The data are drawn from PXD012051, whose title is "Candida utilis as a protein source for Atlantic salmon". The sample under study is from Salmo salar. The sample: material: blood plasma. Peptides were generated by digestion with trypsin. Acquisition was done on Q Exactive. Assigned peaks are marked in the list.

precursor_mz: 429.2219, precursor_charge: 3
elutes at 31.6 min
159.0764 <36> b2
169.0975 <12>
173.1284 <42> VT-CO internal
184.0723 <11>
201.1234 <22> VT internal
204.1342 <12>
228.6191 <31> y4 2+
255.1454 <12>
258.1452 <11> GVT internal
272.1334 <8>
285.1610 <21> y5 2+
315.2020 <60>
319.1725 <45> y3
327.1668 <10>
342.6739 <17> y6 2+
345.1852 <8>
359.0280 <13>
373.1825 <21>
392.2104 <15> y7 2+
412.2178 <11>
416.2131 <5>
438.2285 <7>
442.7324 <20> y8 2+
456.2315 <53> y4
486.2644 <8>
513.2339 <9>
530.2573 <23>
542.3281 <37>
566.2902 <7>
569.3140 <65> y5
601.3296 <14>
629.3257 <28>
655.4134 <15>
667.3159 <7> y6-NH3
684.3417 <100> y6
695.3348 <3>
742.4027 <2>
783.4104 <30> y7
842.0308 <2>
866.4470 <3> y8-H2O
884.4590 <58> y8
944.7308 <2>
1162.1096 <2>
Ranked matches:
1. TGSGVTVDLHSGR, probability 99%
Mods: none
Elemental formula: C52H88N18O20
Matched intensity: 63%
Bond coverage: 7 of 12
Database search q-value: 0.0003
Species: Salmo salar